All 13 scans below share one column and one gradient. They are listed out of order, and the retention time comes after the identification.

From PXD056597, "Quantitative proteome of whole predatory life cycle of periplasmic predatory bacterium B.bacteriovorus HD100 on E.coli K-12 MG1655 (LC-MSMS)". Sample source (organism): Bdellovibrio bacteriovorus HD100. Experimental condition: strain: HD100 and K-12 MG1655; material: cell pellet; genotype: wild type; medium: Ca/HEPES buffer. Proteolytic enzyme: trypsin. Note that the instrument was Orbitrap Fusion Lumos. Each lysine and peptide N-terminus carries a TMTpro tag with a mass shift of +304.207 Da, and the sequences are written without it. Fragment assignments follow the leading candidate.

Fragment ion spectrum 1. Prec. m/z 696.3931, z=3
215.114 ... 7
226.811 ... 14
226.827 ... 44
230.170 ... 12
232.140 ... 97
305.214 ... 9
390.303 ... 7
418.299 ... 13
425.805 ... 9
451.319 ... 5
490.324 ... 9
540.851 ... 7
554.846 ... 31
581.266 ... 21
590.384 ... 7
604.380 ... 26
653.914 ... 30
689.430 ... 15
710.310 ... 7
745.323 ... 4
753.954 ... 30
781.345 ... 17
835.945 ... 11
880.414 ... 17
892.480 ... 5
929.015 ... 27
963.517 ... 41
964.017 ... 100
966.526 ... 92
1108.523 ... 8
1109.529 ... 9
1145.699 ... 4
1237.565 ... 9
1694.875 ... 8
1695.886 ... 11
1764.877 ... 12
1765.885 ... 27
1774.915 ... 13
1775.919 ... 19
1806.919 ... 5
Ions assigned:
215.114  y2-NH3
232.140  y2
305.214  cleaved tag
390.303  a1
418.299  b1
425.805  b2^2
490.324  b3^2
554.846  b4^2
581.266  y5
604.380  b5^2
653.914  b6^2
689.430  b7^2
710.310  y6
753.954  b8^2
781.345  y7
880.414  y8
1108.523  y10
1109.529  y10 13C
1237.565  y11
First choice: LKEEVVAEYADGR - high
Retention time: 64.4 min

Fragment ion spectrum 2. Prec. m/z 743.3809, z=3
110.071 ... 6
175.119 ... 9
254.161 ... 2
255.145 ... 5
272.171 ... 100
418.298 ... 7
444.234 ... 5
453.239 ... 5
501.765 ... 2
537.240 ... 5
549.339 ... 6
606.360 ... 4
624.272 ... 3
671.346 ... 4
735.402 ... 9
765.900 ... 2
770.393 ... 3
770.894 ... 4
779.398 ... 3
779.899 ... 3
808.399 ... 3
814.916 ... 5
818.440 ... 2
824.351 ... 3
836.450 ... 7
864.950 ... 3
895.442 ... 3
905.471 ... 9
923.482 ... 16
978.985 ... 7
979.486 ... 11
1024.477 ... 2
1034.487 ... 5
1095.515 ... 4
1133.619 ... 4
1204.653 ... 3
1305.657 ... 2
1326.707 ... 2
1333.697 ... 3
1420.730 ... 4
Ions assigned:
110.071  immonium H
175.119  y1
254.161  y2-H2O
255.145  y2-NH3
272.171  y2
418.298  b1
549.339  b2
606.360  b3
671.346  y6
735.402  b4
770.393  b12-H2O^2
770.894  b12-H2O^2 13C
779.398  b12^2
779.899  b12^2 13C
808.399  y7
814.916  b13^2
818.440  b5-H2O
836.450  b5
895.442  y8
905.471  b6-H2O
923.482  b6
978.985  b16^2
979.486  b16^2 13C
1024.477  y9
1095.515  y10
1133.619  b8
1204.653  b9
1305.657  y12
1333.697  b10
1420.730  b11
First choice: LMGETSPIAESHAVNDPR - high
Retention time: 56.9 min

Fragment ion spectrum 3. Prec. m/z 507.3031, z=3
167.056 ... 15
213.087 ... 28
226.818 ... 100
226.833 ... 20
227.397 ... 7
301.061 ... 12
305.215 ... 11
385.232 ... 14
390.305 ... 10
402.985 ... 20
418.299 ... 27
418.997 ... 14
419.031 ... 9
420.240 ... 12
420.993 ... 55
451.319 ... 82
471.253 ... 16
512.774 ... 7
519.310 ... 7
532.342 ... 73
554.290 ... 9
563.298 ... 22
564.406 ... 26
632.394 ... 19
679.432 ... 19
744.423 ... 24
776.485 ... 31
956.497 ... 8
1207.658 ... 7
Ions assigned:
213.087  internal PD
305.215  cleaved tag
390.305  a1
418.299  b1
451.319  y1
532.342  b2
564.406  y2
679.432  y3
744.423  b4
776.485  y4
956.497  b6
First choice: INPDPDLK - high
Retention time: 59.4 min

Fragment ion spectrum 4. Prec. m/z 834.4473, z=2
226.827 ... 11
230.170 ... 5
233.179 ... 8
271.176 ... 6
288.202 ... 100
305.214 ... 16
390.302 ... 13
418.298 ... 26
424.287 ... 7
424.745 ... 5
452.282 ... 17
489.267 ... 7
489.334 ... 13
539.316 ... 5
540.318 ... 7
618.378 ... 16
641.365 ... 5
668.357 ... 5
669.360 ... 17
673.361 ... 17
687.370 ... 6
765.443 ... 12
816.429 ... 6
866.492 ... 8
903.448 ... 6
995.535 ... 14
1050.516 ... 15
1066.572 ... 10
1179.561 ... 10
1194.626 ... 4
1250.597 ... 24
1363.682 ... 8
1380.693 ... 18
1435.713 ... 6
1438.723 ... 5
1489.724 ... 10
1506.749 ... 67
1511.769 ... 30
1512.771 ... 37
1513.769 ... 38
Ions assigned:
271.176  y2-NH3
288.202  y2
305.214  cleaved tag
390.302  a1
418.298  b1
489.334  b2
618.378  b3
673.361  y6
765.443  b4
866.492  b5
903.448  y8
995.535  b6
1050.516  y9
1066.572  b7
1179.561  y10
1194.626  b8
1250.597  y11
1380.693  b10
First choice: LAEFTEAQADLR - high
Retention time: 71.8 min

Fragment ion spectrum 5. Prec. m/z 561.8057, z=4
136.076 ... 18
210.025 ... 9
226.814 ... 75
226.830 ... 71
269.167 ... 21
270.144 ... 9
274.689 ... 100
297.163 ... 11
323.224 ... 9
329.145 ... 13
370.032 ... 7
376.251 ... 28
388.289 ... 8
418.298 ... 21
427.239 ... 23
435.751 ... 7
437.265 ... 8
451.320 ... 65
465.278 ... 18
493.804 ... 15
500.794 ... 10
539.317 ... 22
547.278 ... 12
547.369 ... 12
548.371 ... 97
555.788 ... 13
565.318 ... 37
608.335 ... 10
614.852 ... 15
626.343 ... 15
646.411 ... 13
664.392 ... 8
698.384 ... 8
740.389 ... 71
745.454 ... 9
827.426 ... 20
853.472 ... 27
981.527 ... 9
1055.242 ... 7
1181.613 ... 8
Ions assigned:
136.076  immonium Y
274.689  y2^2
329.145  internal QEA
376.251  b1
451.320  y1
539.317  b2
548.371  y2
608.335  b3-H2O
626.343  b3
740.389  b4
853.472  b5
981.527  b6
1181.613  b8
First choice: AYSNLQEALADTDPK - high
Retention time: 74.1 min

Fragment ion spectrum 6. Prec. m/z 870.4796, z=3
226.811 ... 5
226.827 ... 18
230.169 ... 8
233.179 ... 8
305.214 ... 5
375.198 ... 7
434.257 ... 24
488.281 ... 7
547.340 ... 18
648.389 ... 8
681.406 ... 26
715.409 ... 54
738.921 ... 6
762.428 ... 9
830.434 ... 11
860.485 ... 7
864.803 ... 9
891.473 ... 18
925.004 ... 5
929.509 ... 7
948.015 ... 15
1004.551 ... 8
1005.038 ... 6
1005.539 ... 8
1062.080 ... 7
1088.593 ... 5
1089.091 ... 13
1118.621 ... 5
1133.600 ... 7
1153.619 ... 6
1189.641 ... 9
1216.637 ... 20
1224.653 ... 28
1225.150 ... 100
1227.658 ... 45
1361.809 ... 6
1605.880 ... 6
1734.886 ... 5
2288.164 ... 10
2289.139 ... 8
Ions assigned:
305.214  cleaved tag
375.198  y3
434.257  b1
488.281  y4
547.340  b2
648.389  b3
681.406  y9^2
715.409  y6
738.921  y10^2
762.428  b4
830.434  y7
864.803  parent-NH3^3
891.473  b5
929.509  y8
948.015  b11^2
1004.551  b6
1005.038  b12^2
1005.539  b12^2 13C
1088.593  y16^2
1133.600  b7
1361.809  y9
1605.880  y11
First choice: EITNEIEDKVDNILAER - high
Retention time: 89.2 min

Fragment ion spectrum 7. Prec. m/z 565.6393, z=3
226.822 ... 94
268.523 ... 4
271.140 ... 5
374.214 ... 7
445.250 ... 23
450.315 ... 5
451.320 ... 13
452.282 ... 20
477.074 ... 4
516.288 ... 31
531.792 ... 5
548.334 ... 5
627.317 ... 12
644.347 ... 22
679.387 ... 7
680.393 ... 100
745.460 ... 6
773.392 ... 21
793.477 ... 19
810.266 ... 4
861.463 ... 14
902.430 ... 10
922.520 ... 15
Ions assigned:
271.140  internal QAA
374.214  y3
445.250  y4
452.282  b1
516.288  y5
627.317  y6-NH3
644.347  y6
680.393  b3
773.392  y7
793.477  b4
902.430  y8
922.520  b5
First choice: FLDIEEQAAQAR - high
Retention time: 73.2 min

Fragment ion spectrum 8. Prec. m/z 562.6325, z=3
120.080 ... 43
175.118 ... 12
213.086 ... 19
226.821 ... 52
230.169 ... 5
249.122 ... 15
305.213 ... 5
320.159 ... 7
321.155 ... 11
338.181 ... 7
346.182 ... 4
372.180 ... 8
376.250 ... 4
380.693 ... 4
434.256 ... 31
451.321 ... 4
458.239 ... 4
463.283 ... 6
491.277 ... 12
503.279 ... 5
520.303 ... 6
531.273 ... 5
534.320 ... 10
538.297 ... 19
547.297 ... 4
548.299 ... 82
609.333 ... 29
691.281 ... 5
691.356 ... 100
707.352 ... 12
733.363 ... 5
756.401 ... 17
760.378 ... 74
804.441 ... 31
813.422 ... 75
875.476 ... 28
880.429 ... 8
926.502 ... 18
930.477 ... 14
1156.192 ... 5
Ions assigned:
120.080  immonium F
175.118  y1
213.086  internal PD
305.213  cleaved tag
320.159  internal FAT
321.155  y2-NH3
338.181  y2
434.256  b1
520.303  a2
531.273  b2-NH3
538.297  y4
548.299  b2
609.333  y5
756.401  y6
760.378  b4
813.422  y7
926.502  y8
930.477  b6
First choice: ENPDIGFATVYR - high
Retention time: 66.2 min

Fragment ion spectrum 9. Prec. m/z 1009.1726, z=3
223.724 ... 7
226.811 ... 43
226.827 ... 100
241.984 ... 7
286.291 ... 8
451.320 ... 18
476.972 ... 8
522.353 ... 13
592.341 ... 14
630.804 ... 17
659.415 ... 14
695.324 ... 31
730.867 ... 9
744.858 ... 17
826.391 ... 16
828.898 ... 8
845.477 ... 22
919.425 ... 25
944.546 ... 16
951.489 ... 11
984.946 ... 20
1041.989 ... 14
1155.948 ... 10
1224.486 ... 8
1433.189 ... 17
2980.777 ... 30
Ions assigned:
451.320  y1
522.353  y2
592.341  b3
630.804  b9^2
659.415  y3
695.324  b10^2
744.858  b11^2
826.391  b12^2
845.477  y5
919.425  b14^2
944.546  y6
951.489  b6
984.946  b15^2
First choice: GVMMVEHGDEVYEGMIVGEHAK - high
Retention time: 71.9 min

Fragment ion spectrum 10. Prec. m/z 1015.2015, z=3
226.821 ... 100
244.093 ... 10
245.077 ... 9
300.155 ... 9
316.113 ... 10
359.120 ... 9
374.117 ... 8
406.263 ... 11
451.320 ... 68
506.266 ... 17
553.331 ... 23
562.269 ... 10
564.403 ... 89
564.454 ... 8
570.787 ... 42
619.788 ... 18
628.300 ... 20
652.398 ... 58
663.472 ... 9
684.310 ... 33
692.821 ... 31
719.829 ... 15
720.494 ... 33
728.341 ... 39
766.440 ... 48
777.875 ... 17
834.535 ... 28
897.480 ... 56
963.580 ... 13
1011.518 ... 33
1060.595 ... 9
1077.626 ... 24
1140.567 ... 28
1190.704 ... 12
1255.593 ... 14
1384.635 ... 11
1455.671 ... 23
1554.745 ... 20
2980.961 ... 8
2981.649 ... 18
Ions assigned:
244.093  internal NE
245.077  internal ED
300.155  internal EAV
316.113  internal DEA
359.120  internal NED
374.117  internal EDE
406.263  b1
451.320  y1
553.331  b2
564.403  y2
652.398  b3
663.472  y3
720.494  y4
766.440  b4
834.535  y5
897.480  b5
963.580  y6
1011.518  b6
1060.595  y7-NH3
1077.626  y7
1140.567  b7
1190.704  y8
1255.593  b8
1384.635  b9
1455.671  b10
1554.745  b11
First choice: TFVNMNEDEAVVEALNENGVLK - high
Retention time: 87.7 min

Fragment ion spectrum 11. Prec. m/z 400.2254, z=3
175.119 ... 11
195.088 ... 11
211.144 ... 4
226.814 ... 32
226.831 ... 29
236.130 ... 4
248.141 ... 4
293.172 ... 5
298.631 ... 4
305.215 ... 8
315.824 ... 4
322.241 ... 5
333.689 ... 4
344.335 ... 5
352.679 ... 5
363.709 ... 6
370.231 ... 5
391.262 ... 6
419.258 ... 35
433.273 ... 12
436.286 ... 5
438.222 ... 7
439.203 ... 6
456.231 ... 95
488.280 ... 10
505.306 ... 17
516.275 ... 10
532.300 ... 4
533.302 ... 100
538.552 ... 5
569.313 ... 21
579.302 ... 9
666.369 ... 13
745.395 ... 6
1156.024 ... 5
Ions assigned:
175.119  y1
195.088  internal GH
211.144  internal PL
305.215  cleaved tag
333.689  y6^2
391.262  a1
419.258  b1
438.222  y4-H2O
439.203  y4-NH3
456.231  y4
505.306  a2
516.275  b2-NH3
533.302  b2
569.313  y5
666.369  y6
First choice: NNPLGHSR - high
Retention time: 28.8 min

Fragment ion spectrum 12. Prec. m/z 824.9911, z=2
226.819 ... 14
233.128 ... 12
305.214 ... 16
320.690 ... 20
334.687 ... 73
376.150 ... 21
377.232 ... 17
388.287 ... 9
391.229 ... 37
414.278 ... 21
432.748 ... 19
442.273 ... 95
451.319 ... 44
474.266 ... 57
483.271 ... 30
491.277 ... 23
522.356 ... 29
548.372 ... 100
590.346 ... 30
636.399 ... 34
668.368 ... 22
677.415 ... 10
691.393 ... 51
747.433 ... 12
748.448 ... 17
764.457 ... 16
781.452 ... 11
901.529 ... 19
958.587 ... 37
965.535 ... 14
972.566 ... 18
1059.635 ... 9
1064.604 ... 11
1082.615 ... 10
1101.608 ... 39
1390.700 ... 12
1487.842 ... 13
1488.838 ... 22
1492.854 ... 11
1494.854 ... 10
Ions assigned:
305.214  cleaved tag
451.319  y1
491.277  b2
548.372  y2
590.346  b3
677.415  y3
691.393  b4
748.448  y4
901.529  b6
958.587  y6
972.566  b7
1059.635  y7
1101.608  b8
First choice: GEVTPLAEPK - high
Probably co-isolated: HPEITTVPYDSYQNAK/3 at m/z 824.44, with y2 522.356, y3 636.399, b3 668.368, y4 764.457, b4 781.452, b7 1082.615
Retention time: 56.8 min

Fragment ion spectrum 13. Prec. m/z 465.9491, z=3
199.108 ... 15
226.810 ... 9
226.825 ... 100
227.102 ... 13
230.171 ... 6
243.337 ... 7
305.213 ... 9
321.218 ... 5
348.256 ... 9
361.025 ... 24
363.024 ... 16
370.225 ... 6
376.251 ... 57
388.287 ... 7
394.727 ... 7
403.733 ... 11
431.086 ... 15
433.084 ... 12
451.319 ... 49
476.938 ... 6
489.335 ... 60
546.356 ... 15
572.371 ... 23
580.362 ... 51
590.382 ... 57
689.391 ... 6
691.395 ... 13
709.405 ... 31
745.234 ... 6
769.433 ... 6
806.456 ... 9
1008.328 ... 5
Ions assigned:
199.108  internal TP
227.102  internal PE
305.213  cleaved tag
348.256  a1
376.251  b1
394.727  y4-H2O^2
403.733  y4^2
451.319  y1
489.335  b2
572.371  b3-H2O
580.362  y2
590.382  b3
691.395  y3-H2O
709.405  y3
806.456  y4
First choice: ALTPEEK - high
Retention time: 49.2 min